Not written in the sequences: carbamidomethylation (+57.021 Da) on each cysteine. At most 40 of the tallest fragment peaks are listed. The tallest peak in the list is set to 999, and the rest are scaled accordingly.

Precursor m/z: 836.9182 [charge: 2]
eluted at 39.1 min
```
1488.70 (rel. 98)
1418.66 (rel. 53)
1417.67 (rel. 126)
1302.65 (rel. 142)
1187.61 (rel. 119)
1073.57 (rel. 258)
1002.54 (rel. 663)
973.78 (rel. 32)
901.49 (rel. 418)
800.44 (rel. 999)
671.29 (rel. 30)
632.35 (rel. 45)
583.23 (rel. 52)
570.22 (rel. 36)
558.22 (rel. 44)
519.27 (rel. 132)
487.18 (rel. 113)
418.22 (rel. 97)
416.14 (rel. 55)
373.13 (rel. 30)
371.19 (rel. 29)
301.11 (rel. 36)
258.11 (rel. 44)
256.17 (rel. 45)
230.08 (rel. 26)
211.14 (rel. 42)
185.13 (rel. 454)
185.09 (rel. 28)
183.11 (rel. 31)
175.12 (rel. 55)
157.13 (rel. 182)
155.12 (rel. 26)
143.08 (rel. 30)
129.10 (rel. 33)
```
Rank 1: IAADDNATTPALTGWR - confident
Mods: none; Chemical formula: C72H113N21O25; Precursor mass error: +0.1 ppm; Bonds covered: 12 of 15; Protein match: Ribonuclease D (rnd, A0A0H3CAA2); Protein's organism: Caulobacter vibrioides; Observed mass: 1671.822 Da; Order not fixed by the main ion series: I1-A2, P10-A11, G14-W15
Labelled peaks:
internal-AA 143.08
a2 157.13
y1 175.12
b2 185.13
internal-DN 230.08
b3 256.17
internal-AAD 258.11
internal-DNA 301.11
b4 371.19
internal-AADD 373.13
internal-ADDN 416.14
y3 418.22
y4 519.27
b6-NH3 583.23
y5 632.35
b7 671.29
y7 800.44
y8 901.49
y9 1002.54
y10 1073.57
y11 1187.61
y12 1302.65
y13 1417.67
y14 1488.70

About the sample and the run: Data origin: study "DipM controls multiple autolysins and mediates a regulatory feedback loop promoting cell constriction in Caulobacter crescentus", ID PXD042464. Material from Caulobacter vibrioides was analysed. Recorded for this sample: strain: NA1000 derivative; material: cells; extract: anti-FLAG co-immunoprecipitation after formaldehyde crosslinking. Proteolysis was carried out with trypsin. The mass spectrometer used was Q Exactive Plus, with HCD as the fragmentation method.